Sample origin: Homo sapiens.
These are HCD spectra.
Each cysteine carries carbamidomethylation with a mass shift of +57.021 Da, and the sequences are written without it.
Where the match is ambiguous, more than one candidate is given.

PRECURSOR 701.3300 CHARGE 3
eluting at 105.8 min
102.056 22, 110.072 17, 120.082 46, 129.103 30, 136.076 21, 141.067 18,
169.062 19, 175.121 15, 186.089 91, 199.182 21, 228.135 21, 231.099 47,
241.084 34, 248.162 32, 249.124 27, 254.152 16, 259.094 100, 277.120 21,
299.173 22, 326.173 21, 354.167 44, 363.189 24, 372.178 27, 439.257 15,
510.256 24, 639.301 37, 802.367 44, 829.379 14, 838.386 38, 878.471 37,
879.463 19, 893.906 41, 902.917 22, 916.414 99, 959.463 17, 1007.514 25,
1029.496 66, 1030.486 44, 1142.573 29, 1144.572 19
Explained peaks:
- y2, 248.162
- y3, 363.189
- y4, 510.256
- y5, 639.301
- y6, 802.367
- y7, 916.414
- y8, 1029.496
- y9, 1142.573
- b2, 186.089
- y1-H2O, 129.103
- b2-NH3, 169.062
- internal-IN, 228.135
- internal-EE-CO, 231.099
- internal-EE-H2O, 241.084
- internal-EF-CO, 249.124
- internal-EE, 259.094
- internal-EF, 277.120
- internal-EEI-H2O, 354.167
- internal-EEI, 372.178
- Imm-E, 102.056
- Imm-F, 120.082
- Imm-Y, 136.076
ID: QGSGEN(deam)KEEIINYEFDTK
Certainty: low
Other possibilities: Q(deam)GSGENKEEIINYEFDTK (very low); QGSGENKEEIINYEFDTK via the M+1 peak (very low)
Protein: Signal peptide peptidase (HM13, Q8TCT9)
Residues: 144-161
Taxon: Homo sapiens
Neutral mass: 2100.968 Da